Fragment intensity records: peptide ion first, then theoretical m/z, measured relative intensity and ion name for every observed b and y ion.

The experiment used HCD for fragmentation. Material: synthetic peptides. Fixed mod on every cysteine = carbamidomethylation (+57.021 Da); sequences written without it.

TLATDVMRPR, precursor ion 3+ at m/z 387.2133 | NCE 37
    (175.1190;83) <y1>
    (214.6400;2) <y3++>
    (215.1390;20) <b2>
    (272.1717;46) <y2>
    (280.1603;11) <y4++>
    (329.6945;100) <y5++>
    (387.2080;24) <y6++>
    (428.2728;4) <y3>
    (437.7318;41) <y7++>
    (473.2504;78) <y8++>
    (529.7924;8) <y9++>
    (559.3133;15) <y4>
    (658.3817;10) <y5>
    (773.4087;12) <y6>
    (874.4564;3) <y7>
    (945.4935;2) <y8>

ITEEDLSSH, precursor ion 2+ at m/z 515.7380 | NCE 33
    (156.0768;64) <y1>
    (215.1390;44) <b2>
    (243.1088;54) <y2>
    (330.1408;67) <y3>
    (443.2249;34) <y4>
    (459.1960;7) <y8++>
    (558.2518;38) <y5>
    (687.2944;55) <y6>
    (816.3370;95) <y7>
    (917.3847;100) <y8>

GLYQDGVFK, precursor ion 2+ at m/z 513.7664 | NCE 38
    (147.1128;36) <y1>
    (171.1128;21) <b2>
    (294.1812;100) <y2>
    (334.1761;3) <b3>
    (393.2496;9) <y3>
    (428.7136;2) <y7++>
    (450.2711;49) <y4>
    (565.2980;52) <y5>
    (693.3566;26) <y6>
    (856.4199;31) <y7>

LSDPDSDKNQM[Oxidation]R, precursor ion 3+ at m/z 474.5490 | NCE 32
    (175.1190;7) <y1>
    (201.1234;10) <b2>
    (316.1503;2) <b3>
    (322.1544;1) <y2>
    (346.6790;2) <y5++>
    (447.7085;15) <y7++>
    (450.2129;3) <y3>
    (505.2220;9) <y8++>
    (553.7484;100) <y9++>
    (564.2559;9) <y4>
    (611.2618;14) <y10++>
    (654.7779;28) <y11++>
    (692.3508;5) <y5>
    (807.3777;3) <y6>
    (894.4098;6) <y7>
    (1009.4367;4) <y8>
    (1106.4895;2) <y9>